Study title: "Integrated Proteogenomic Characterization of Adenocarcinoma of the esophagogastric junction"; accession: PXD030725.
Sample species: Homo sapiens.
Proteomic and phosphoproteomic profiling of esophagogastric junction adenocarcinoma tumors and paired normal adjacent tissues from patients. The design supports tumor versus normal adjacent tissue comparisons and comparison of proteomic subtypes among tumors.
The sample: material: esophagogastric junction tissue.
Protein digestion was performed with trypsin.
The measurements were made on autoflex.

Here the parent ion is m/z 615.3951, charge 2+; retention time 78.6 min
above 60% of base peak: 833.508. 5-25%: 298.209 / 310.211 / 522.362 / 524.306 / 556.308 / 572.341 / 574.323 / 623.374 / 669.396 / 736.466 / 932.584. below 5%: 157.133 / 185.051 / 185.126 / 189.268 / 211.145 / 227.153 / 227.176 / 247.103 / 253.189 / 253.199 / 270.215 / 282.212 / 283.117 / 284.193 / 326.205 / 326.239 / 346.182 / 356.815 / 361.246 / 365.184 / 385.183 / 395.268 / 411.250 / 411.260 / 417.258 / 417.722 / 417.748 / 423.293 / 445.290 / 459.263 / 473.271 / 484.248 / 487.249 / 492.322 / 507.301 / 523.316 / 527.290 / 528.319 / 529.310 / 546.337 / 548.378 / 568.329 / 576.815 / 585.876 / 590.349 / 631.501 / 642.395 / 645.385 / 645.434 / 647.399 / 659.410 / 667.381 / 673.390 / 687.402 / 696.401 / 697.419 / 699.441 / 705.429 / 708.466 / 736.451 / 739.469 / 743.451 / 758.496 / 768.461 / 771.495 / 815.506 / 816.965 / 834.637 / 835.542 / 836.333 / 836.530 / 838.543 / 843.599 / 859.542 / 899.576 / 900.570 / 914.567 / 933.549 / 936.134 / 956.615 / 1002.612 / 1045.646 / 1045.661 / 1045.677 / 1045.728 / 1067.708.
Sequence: ALLVPLVYTIK (99%)
Theoretical neutral mass: 1228.7795 Da
Precursor mass error: -3.1 ppm
Share of listed intensity explained: 55%
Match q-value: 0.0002
Protein: Cytochrome c1, heme protein, mitochondrial (CYC1, P08574)
Species: Homo sapiens
Precursor neutral mass: 1228.776 Da
Order not shown by the fragments: A1-L2, T9-K11
Explained peaks: 361.246 is y3, 524.306 is y4, 623.374 is y5, 736.466 is y6, 833.508 is y7, 417.258 is y7++, 932.584 is y8, 1045.661 is y9, 185.126 is b2, 298.209 is b3, 815.506 is y7-H2O, 914.567 is y8-H2O, 157.133 is a2, 270.215 is a3, 211.145 is int. PL, 227.176 is int. LL, 310.211 is int. LVP, 423.293 is int. LLVP, 473.271 is int. PLVY, 574.323 is int. PLVYT, 687.402 is int. PLVYTI